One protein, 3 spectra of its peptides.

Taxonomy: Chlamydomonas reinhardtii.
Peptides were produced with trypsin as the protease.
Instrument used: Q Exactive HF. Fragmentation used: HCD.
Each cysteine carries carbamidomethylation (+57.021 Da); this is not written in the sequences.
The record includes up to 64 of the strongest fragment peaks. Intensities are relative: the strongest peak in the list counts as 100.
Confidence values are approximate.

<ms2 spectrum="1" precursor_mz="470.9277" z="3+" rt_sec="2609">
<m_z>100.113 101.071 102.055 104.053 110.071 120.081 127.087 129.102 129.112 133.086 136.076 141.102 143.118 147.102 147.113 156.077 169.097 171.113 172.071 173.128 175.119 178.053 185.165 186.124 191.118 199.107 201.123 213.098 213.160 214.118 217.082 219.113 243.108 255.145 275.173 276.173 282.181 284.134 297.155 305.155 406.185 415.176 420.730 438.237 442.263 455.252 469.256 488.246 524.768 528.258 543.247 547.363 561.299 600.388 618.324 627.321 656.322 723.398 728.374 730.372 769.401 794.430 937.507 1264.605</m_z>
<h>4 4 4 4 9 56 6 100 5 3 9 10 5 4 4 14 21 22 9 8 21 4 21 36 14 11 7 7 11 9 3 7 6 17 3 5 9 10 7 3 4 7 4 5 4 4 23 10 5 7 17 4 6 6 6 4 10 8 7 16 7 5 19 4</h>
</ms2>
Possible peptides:
1. FKPTPALLHACR | secure, 99%
Peak identities:
110.071,imm(H)
120.081,imm(F)
129.112,imm(R)
175.119,y1+
276.173,b2+
282.181,int PAL
406.185,y3+
420.730,y7++
469.256,y8++
543.247,y4+
656.322,y5+
769.401,y6+
937.507,y8+

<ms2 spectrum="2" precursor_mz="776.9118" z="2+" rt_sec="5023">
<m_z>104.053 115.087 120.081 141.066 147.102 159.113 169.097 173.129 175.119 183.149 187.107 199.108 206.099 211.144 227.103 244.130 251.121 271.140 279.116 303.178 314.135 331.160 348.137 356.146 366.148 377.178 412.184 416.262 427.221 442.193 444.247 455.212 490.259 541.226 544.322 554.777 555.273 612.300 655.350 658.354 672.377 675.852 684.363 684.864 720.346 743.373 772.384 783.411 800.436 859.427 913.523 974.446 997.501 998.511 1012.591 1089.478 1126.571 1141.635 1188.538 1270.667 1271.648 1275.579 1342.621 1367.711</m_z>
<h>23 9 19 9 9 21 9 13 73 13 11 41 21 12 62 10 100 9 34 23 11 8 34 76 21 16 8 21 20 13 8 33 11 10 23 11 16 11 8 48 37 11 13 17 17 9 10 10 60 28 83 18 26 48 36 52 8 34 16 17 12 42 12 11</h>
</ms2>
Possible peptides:
1. GGAPEEVLQQQLQR | secure, 99%
Peak identities:
175.119,y1+
303.178,y2+
356.146,int PEE
412.184,b5+
416.262,y3+
455.212,int PEEV
541.226,b6+
544.322,y4+
655.350,y5-NH3+
672.377,y5+
675.852,y11-NH3++
684.363,y11++
684.864,y11++ M+1
783.411,y6-NH3+
800.436,y6+
913.523,y7+
1012.591,y8+
1141.635,y9+
1270.667,y10+
Likely interfering peptide: MFSVDDSNPALSDR [z=2] - b2+ 279.116, b3+ 366.148, y3+ 377.178, y4+ 490.259, y6+ 658.354, y8+ 859.427, y10+ 1089.478, y12+ 1275.579

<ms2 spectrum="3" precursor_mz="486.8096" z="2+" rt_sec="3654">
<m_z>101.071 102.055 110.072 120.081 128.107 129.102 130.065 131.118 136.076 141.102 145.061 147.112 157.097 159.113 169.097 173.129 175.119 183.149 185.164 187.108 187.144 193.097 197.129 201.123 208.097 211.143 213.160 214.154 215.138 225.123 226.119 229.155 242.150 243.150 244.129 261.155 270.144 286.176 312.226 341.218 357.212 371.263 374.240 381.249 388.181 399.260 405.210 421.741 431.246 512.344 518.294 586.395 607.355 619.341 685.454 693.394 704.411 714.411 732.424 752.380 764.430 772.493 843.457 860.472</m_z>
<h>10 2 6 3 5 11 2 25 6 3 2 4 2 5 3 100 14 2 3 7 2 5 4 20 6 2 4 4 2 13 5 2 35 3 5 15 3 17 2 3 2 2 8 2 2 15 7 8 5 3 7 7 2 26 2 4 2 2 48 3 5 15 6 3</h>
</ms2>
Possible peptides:
1. TVSVVLINK | secure, 99%
Peak identities:
129.102,y1-H2O+
147.112,y1+
173.129,a2+
201.123,b2+
244.129,y2-NH3+
261.155,y2+
270.144,b3-H2O+
286.176,int VSV
312.226,int VVL
341.218,int LIN
357.212,y3-NH3+
374.240,y3+
399.260,int SVVL
586.395,y5+
685.454,y6+
772.493,y7+
Likely interfering peptide: LQITLTER [z=2] - y1+ 175.119, b2+ 242.150, y3+ 405.210, y4+ 518.294, y5+ 619.341, y6+ 732.424

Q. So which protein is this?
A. Cilia- and flagella-associated protein 74 (CFAP74, D4P3R7).